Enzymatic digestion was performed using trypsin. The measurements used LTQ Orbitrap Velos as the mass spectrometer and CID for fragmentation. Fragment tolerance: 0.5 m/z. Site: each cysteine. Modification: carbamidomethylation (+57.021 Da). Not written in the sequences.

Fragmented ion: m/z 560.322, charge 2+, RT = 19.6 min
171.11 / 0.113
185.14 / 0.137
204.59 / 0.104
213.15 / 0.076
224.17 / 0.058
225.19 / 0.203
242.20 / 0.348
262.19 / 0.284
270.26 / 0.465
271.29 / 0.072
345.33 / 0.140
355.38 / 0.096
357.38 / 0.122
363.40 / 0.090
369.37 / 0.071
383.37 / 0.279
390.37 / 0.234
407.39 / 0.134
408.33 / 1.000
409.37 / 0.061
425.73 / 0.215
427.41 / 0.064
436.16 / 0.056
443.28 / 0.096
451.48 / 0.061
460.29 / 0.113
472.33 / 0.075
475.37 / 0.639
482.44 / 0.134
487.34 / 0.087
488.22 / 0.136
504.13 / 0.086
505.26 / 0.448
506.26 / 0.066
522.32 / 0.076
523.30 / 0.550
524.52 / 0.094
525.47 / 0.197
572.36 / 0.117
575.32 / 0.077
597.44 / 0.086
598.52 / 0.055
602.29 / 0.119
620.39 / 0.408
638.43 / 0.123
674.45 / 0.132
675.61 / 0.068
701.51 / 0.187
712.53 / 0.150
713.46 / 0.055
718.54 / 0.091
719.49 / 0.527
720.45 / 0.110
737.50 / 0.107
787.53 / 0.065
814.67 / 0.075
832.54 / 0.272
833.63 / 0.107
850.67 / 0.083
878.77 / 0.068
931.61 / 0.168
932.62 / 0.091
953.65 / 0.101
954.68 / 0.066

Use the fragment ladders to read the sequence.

Precursor: m/z 560.322; charge: 2+; neutral mass: 1118.629 Da.

Start at 19.018 (water plus a proton) and follow the y series from the C-terminus:
y(n) 185.14: +166.12 = residues left unassigned
y(n) 242.20: +57.06 = G
y(n) 408.33: +166.13 = residues left unassigned
y(n) 523.30: +114.97 = D
y(n) 638.43: +115.13 = D
y(n) 737.50: +99.07 = V
y(n) 850.67: +113.17 = L/I
Gap from the last y ion to MH+: 268.97 = a gap that could be L/I + R

b-ion series, N-terminus onward, starting at 1.007 (a proton):
b2 171.11: +170.10 = a gap that could be A + V, or G + L/I
b3 270.26: +99.15 = V
b4 383.37: +113.11 = L/I
b5 482.44: +99.07 = V
b6 597.44: +115.00 = D
b7 712.53: +115.09 = D
Delta (MH+ - H2O - last b): 389.10 = residues left unassigned

These steps get as far as [170.10 Da]VLVDD[166.13 Da]G[166.12 Da], leaving the gaps open. I and L are not distinguished.

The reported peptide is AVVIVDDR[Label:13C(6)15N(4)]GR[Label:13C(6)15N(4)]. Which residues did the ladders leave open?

170.10 Da is AV, whose residues add up to 170.106.
166.13 Da is R[Label:13C(6)15N(4)], whose residues add up to 166.109.
166.12 Da is R[Label:13C(6)15N(4)], whose residues add up to 166.109.
Its calculated mass is 1118.631 Da, and the precursor gives 1118.629.

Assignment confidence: confident
Assignments:
* 185.14 = y(1)
* 242.20 = y(2)
* 408.33 = y(3)
* 523.30 = y(4)
* 638.43 = y(5)
* 737.50 = y(6)
* 369.37 = y(6)^2
* 850.67 = y(7)
* 475.37 = y(8)^2
* 171.11 = b(2)
* 270.26 = b(3)
* 383.37 = b(4)
* 482.44 = b(5)
* 597.44 = b(6)
* 712.53 = b(7)
* 224.17 = y(2)-18
* 225.19 = y(2)-17
* 390.37 = y(3)-18
* 832.54 = y(7)-18
* 931.61 = y(8)-18
* 355.38 = a(4)
* 409.37 = y(3) iso1
* 713.46 = b(7) iso1
* 833.63 = y(7)-18 iso1